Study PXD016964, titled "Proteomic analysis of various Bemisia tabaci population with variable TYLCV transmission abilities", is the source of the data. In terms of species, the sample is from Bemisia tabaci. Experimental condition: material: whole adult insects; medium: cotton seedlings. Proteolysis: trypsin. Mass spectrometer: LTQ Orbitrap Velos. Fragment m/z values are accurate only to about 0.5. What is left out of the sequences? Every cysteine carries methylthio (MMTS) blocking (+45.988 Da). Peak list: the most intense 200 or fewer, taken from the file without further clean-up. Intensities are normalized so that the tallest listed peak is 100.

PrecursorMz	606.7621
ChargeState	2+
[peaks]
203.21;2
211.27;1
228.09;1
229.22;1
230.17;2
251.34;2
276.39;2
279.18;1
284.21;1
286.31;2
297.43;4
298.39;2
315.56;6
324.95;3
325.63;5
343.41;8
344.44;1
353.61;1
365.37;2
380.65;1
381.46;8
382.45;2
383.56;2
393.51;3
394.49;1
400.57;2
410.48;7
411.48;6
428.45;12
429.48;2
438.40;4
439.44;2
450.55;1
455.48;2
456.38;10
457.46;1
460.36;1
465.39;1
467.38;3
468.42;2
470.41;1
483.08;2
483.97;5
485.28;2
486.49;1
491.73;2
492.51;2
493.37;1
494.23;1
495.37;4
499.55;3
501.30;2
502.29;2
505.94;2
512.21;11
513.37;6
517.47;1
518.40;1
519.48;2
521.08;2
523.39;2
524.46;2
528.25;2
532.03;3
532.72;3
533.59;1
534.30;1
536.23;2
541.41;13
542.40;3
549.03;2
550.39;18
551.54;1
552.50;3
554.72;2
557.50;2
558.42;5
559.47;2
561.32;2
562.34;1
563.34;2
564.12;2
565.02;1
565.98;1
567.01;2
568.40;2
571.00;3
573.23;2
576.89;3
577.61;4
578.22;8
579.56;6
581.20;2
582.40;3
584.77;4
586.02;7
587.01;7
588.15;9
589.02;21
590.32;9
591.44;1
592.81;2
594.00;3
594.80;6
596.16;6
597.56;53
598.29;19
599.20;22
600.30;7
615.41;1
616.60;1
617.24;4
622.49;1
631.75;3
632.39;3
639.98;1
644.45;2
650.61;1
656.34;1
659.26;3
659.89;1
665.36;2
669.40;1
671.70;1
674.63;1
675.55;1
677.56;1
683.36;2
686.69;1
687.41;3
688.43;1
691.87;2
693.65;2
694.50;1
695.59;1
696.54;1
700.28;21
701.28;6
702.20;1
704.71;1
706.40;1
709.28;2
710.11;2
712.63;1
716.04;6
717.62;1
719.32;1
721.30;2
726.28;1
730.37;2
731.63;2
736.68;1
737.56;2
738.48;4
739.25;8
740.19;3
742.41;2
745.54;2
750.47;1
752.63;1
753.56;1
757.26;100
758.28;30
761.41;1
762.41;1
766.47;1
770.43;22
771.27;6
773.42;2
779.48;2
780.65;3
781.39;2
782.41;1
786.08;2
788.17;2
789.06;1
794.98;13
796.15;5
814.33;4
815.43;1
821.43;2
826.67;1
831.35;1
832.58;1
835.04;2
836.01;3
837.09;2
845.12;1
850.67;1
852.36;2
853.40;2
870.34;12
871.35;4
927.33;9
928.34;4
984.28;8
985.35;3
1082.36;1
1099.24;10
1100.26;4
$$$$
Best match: LN(+0.98)GGLGTSMGCR [98%]
Modified residues: deamidation on N2 | Molecular formula: C46H81N15O17S3 | Calculated mass: 1211.5097 Da | Precursor error: -0.0 ppm | Cleavages seen: 8 of 11 | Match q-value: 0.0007 | Observed mass: 1211.510 Da | Stretches of unproven order: M9-R12
Fragment matches:
m/z 757.26: y7
m/z 597.56: parent-H2O^2
m/z 758.28: y7 M+1
m/z 599.20: y5
m/z 700.28: y6
m/z 550.39: y11^2
m/z 541.41: y11-H2O^2
m/z 870.34: y8
m/z 512.21: y4
m/z 1099.24: y11
m/z 456.38: b5
m/z 927.33: y9
m/z 343.41: b4
m/z 984.28: y10
m/z 739.25: y7-H2O
m/z 600.30: y5 M+1
m/z 928.34: y9 M+1
m/z 1100.26: y11 M+1
m/z 814.33: b9-H2O
m/z 985.35: y10 M+1
m/z 581.20: y5-H2O
m/z 457.46: b5 M+1
m/z 815.43: b9-H2O M+1